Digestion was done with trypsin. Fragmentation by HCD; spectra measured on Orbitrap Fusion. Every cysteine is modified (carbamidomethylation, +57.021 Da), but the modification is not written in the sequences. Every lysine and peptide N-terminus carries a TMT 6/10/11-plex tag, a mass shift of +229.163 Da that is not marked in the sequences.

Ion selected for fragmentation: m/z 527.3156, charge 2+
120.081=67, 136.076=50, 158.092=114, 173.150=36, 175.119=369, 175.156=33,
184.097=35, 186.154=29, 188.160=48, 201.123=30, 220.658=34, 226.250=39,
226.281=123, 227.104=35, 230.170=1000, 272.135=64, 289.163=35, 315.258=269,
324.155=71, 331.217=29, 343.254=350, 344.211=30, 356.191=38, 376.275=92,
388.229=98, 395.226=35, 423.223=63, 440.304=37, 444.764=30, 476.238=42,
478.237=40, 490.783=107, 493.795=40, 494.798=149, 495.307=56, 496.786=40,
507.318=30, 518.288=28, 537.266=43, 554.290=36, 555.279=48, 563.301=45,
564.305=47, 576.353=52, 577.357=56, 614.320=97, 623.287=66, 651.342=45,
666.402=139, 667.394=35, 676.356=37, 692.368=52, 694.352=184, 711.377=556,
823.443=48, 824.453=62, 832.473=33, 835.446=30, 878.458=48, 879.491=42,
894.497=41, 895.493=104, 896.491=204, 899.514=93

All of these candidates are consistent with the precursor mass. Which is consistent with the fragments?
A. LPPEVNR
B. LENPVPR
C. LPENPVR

A, sequence LPPEVNR.

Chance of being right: 98%
Fragment annotation: 158.09 (y1-NH3); 175.12 (y1); 230.17 (intact tag); 272.14 (y2-NH3); 289.16 (y2); 315.26 (a1); 324.16 (int(PPE)); 343.25 (b1); 356.19 (y6++); 388.23 (y3); 423.22 (int(PPEV)); 440.30 (b2); 537.27 (int(PPEVN)); 614.32 (y5); 666.40 (b4); 694.35 (y6-NH3); 711.38 (y6)